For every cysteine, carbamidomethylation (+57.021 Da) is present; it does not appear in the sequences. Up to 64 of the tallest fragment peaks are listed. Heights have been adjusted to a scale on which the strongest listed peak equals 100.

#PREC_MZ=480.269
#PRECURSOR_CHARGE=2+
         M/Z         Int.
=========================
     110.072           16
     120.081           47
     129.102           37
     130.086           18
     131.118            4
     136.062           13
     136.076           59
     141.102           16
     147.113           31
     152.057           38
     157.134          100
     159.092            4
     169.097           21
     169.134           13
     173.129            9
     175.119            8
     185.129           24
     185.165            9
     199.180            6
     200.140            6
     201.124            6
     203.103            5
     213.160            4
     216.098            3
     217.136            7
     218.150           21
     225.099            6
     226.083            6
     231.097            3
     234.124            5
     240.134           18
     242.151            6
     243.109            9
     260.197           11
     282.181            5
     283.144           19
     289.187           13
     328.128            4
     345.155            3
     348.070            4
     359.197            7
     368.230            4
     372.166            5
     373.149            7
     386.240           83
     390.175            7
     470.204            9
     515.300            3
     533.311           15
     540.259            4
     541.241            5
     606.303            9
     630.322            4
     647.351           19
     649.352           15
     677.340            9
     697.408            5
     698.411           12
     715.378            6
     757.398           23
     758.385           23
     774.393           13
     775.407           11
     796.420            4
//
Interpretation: ALQNFPAAK (prob. 99%)
Modified residues: none | Formula: C44H70N12O12 | Stretches of unproven order: A1-L2
Identified fragments: 157.13 -> a2 | 386.24 -> y4 | 120.08 -> imm. F | 129.10 -> y1-H2O | 147.11 -> y1 | 185.13 -> b2 | 758.39 -> y7-NH3 | 169.10 -> internal PA | 218.15 -> y2 | 647.35 -> y6 | 130.09 -> y1-NH3 | 240.13 -> internal PAA | 141.10 -> internal PA-CO | 533.31 -> y5 | 289.19 -> y3 | 775.41 -> y7 | 243.11 -> internal QN | 390.18 -> internal QNF | 200.14 -> y2-H2O | 201.12 -> y2-NH3 | 242.15 -> internal LQ | 368.23 -> y4-H2O | 630.32 -> y6-NH3

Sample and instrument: The study covers Spodoptera frugiperda and Trichoplusia ni. The proteins had been digested by trypsin. Processing: isotope clusters collapsed and converted to charge 1; other peaks left as measured.